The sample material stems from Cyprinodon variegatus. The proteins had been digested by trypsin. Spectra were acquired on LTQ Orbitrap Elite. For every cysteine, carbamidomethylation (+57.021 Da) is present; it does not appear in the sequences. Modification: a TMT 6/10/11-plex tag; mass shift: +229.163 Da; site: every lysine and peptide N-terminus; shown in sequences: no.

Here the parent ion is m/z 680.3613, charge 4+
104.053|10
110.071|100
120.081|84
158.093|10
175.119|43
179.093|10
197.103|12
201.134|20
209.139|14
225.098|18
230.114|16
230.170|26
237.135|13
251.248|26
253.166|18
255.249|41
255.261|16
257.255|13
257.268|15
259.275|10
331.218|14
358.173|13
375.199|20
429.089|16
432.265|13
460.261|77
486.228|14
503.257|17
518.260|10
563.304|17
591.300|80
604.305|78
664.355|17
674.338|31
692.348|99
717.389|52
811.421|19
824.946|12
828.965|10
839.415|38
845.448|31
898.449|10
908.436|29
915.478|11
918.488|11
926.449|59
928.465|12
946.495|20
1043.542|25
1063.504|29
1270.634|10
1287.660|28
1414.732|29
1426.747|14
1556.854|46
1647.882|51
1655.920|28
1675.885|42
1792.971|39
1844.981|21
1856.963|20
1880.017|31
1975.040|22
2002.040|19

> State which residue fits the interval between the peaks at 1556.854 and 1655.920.
The gap comes to 99.066. The residue that fits is valine (V), residue mass 99.068.

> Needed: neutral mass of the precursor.
2717.416 Da [(m/z − 1.00728) × 4].

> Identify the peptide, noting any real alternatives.
TEMTFSHVLRPFPTQITQAER [99%]

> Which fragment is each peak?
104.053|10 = imm. M
110.071|100 = imm. H
120.081|84 = imm. F
158.093|10 = y1-NH3
175.119|43 = y1
179.093|10 = n/a
197.103|12 = internal-SH-CO
201.134|20 = n/a
209.139|14 = internal-HV-CO
225.098|18 = internal-SH
230.114|16 = internal-TQ
230.170|26 = intact tag
237.135|13 = internal-HV
251.248|26 = n/a
253.166|18 = n/a
255.249|41 = n/a
255.261|16 = n/a
257.255|13 = n/a
257.268|15 = n/a
259.275|10 = n/a
331.218|14 = b1
358.173|13 = y3-NH3
375.199|20 = y3
429.089|16 = n/a
432.265|13 = a2
460.261|77 = b2
486.228|14 = y4-NH3
503.257|17 = y4
518.260|10 = n/a
563.304|17 = a3
591.300|80 = b3
604.305|78 = y5
664.355|17 = a4
674.338|31 = b4-H2O
692.348|99 = b4
717.389|52 = y6
811.421|19 = a5
824.946|12 = n/a
828.965|10 = n/a
839.415|38 = b5
845.448|31 = y7
898.449|10 = a6
908.436|29 = b6-H2O
915.478|11 = n/a
918.488|11 = n/a
926.449|59 = b6
928.465|12 = n/a
946.495|20 = y8
1043.542|25 = y9
1063.504|29 = b7
1270.634|10 = y11-NH3
1287.660|28 = y11
1414.732|29 = b10-NH3
1426.747|14 = y12-NH3
1556.854|46 = y13
1647.882|51 = a12
1655.920|28 = y14
1675.885|42 = b12
1792.971|39 = y15
1844.981|21 = n/a
1856.963|20 = b14-NH3
1880.017|31 = y16
1975.040|22 = n/a
2002.040|19 = b15

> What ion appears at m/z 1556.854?
The ion y13 gives the peak at m/z 1556.854; it corresponds to the last 13 residues (LRPFPTQITQAER), charge 1+.

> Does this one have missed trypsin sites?
None.

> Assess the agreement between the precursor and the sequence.
Theory gives m/z 680.3613; the error is then 0.0 ppm.